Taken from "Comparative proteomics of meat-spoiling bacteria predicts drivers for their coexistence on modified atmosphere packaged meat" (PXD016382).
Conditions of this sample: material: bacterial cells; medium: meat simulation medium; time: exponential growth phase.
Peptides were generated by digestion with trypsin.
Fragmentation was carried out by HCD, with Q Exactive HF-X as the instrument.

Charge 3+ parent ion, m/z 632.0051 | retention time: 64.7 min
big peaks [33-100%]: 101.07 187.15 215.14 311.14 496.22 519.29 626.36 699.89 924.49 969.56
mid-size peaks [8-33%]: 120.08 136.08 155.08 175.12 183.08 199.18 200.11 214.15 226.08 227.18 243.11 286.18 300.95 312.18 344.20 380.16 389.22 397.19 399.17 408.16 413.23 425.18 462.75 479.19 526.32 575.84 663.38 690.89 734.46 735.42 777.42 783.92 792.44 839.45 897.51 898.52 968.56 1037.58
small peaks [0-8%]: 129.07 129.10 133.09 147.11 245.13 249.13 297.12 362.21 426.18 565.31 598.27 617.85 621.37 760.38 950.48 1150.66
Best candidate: (pyro)-QAQNAFTLIFNHLTHR - 99%
Elemental formula: C86H128N26O23
Theoretical neutral mass: 1892.9646 Da
Explained intensity: 76%
Bonds covered: 14 of 15
Taxon: Carnobacterium divergens
Fragment ions:
101.07  imm. Q
120.08  imm. F
155.08  a2
175.12  y1
183.08  b2
187.15  int TL-CO
199.18  int LI-CO
200.11  int AQ
215.14  int TL
227.18  int LI
243.11  int QN
249.13  int FT
311.14  b3
312.18  y2
344.20  int FTL-H2O
362.21  int FTL
389.22  y6²⁺
397.19  a4
408.16  b4-NH3
413.23  y3
425.18  b4
462.75  y7²⁺
479.19  b5-NH3
496.22  b5
519.29  y8²⁺
526.32  y4
575.84  y9²⁺
617.85  y10-NH3²⁺
626.36  y10²⁺
663.38  y5
690.89  y11-H2O²⁺
699.89  y11²⁺
777.42  y6
783.92  y13-NH3²⁺
792.44  y13²⁺
924.49  y7
1037.58  y8
1150.66  y9